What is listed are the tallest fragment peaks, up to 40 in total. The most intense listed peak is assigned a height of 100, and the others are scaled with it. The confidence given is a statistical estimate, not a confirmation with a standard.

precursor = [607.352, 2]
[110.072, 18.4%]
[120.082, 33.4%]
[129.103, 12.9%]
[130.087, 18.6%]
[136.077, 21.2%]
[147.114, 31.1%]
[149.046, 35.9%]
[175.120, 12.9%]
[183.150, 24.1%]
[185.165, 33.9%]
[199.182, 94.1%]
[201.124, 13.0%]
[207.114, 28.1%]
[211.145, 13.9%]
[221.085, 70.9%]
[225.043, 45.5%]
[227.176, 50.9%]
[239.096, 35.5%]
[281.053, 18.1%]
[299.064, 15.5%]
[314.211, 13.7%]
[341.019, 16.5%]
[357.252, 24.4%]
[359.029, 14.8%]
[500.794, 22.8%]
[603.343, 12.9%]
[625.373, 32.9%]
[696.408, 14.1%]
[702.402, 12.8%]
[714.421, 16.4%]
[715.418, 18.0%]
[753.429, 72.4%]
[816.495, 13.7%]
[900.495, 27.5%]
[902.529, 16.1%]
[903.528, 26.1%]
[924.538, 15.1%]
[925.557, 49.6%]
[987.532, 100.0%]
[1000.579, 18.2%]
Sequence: LLSFGAGPNPLK, near certain, 99%
Formula: C57H92N14O15
Bonds covered: 7 of 11
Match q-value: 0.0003
Fragment matches: y10 (987.532), a2 (199.182), y8 (753.429), b2 (227.176), Imm-F (120.082), y6 (625.373), y1 (147.114), y9 (900.495), y3 (357.252), int(PL-CO) (183.150), y1-NH3 (130.087), y7 (696.408), int(PL) (211.145), b3 (314.211), int(LS) (201.124), y1-H2O (129.103)

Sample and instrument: Sample: Saccharomyces cerevisiae. Experimental condition: material: mitochondria; genotype: wild type; method: Orbitrap Exploris 480, DDA positive mode. The digest was prepared with trypsin. Fragment ions were generated by HCD.